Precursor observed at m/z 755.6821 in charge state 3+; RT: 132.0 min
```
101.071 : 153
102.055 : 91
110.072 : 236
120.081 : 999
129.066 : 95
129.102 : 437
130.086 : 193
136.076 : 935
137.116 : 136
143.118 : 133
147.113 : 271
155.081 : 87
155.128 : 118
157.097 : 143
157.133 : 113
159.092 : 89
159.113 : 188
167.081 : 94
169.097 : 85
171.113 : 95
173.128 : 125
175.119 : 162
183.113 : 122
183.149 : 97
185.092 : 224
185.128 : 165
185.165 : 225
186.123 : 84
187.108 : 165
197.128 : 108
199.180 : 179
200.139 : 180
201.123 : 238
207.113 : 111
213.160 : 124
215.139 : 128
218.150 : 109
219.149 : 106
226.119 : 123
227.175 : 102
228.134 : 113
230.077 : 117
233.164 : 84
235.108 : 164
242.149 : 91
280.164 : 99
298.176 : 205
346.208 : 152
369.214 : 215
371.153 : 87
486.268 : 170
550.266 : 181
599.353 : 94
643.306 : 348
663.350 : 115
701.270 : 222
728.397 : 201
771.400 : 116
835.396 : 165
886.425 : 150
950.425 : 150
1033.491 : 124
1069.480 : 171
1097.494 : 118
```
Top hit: SPLAPSEGAGSDVFDGDLGM[Oxidation]GAAK
Probability: 99%
PTMs: oxidation on M20 | Theoretical neutral mass: 2264.0267 Da | Mass error: -1.0 ppm | Explained intensity: 46% | Bond coverage: 12 of 23 | From protein: Receptor tyrosine-protein kinase erbB-2 (ERBB2, P04626) | Location: 1073-1096 | Order not fixed by the main ion series: S1-P2, P5-D12, G16-D17, G19-M20, G21-A22
Fragment assignments:
- y_1, 147.113
- y_2, 218.150
- y_4, 346.208
- y_6, 550.266
- y_7, 663.350
- y_9, 835.396
- y_10, 950.425
- y_11, 1097.494
- b_2, 185.092
- b_3, 298.176
- b_4, 369.214
- b_12, 1069.480
- y_1-H2O, 129.102
- y_1-NH3, 130.086
- y_2-H2O, 200.139
- y_2-NH3, 201.123
- y_6-CH4SO, 486.268
- y_7-CH4SO, 599.353
- y_9-CH4SO, 771.400
- y_10-CH4SO, 886.425
- y_11-CH4SO, 1033.491
- b_2-H2O, 167.081
- b_3-H2O, 280.164
- a_2, 157.097
- imm(E), 102.055
- imm(F), 120.081

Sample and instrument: Species of origin: Homo sapiens. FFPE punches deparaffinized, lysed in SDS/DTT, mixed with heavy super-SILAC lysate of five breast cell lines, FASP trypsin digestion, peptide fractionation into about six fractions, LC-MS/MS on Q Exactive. Sample details: material: breast tumour tissue (FFPE) spiked with super-SILAC mix. Peptides were produced with trypsin as the protease. Method used for fragmentation: HCD.